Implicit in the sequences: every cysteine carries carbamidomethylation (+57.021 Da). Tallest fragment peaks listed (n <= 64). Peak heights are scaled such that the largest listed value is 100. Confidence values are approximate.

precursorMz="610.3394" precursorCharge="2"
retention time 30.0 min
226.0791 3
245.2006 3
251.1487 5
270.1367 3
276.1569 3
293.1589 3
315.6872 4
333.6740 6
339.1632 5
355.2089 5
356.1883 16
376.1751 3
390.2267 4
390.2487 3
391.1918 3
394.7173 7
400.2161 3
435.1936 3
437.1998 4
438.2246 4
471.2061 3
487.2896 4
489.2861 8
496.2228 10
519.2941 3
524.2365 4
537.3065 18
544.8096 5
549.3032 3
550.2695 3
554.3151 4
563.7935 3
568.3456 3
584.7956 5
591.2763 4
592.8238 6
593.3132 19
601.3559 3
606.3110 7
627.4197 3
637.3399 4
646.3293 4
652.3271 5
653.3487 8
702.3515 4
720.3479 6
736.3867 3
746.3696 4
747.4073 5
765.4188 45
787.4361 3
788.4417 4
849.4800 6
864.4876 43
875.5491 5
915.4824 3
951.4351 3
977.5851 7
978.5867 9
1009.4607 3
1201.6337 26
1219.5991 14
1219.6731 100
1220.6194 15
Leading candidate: NQLVLDFSRK
Posterior probability: 99%
Close rivals: none found
Mods: none
Chemical formula: C54H90N16O16
Matched intensity: 52%
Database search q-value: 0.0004
Neutral mass: 1218.664 Da
Residues the ladder does not order: N1-Q2, S8-K10
Ion assignments: 226.0791 b2-NH3, 339.1632 b3-NH3, 356.1883 b3, 390.2487 y3, 438.2246 b4-NH3, 489.2861 y8 2+, 519.2941 y4-H2O, 537.3065 y4, 544.8096 y9-NH3 2+, 568.3456 b5, 652.3271 y5, 747.4073 y6-H2O, 765.4188 y6, 864.4876 y7, 977.5851 y8, 978.5867 y8 13C, 1219.6731 parent

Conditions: The proteins underwent trypsin digestion.